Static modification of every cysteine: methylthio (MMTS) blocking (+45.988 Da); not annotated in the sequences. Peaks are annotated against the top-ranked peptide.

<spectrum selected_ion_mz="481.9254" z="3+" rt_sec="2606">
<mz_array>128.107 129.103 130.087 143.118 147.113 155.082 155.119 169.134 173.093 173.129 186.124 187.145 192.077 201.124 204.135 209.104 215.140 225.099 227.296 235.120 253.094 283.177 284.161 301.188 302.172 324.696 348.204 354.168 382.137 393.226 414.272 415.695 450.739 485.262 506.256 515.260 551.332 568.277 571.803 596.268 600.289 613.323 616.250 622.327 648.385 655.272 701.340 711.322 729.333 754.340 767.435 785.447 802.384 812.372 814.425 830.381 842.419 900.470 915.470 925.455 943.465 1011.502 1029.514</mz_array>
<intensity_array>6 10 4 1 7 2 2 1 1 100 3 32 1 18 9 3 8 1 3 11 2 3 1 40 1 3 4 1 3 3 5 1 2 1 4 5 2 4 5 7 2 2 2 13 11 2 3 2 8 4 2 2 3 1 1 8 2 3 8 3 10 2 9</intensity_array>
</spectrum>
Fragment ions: [(147.11, "y1 +K"), (204.14, "y2 +G"), (301.19, "y3 +P"), (414.27, "y4 +L"), (551.33, "y5 +H"), (648.39, "y6 +P"), (324.70, "y6++"), (785.45, "y7 +H"), (393.23, "y7++"), (900.47, "y8 +D"), (450.74, "y8++"), (1029.51, "y9 +E"), (515.26, "y9++"), (571.80, "y10++ +I"), (622.33, "y11++ +T"), (201.12, "b2 +TV"), (302.17, "b3 +T"), (129.10, "y1-H2O"), (130.09, "y1-NH3"), (186.12, "y2-H2O"), (283.18, "y3-H2O"), (1011.50, "y9-H2O"), (506.26, "y9-H2O++"), (613.32, "y11-H2O++"), (284.16, "b3-H2O"), (173.13, "a2"), (155.08, "int. PG"), (187.15, "int. TI-CO"), (215.14, "int. TI"), (225.10, "int. DH-CO"), (235.12, "int. HP"), (253.09, "int. DH"), (348.20, "int. PHL"), (382.14, "int. EDH"), (485.26, "int. HPHL")]
Sequence: TVTIEDHPHLPGK [firm, 99%]
Elemental formula: C64H102N18O20; Calculated monoisotopic mass: 1442.7518 Da; Backbone bonds with an ion: 11 of 12; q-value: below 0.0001; Observed mass: 1442.754 Da

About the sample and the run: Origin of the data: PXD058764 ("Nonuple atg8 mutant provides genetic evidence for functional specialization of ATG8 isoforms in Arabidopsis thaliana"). Source species: Arabidopsis thaliana. Experimental condition: strain: Col-0; material: seedlings, 7-day-old; extract: streptavidin pull-down of biotinylated proteins, on-bead trypsin digest. Protease used: trypsin. The fragmentation method was HCD, and the measurements were made on Orbitrap Exploris 480.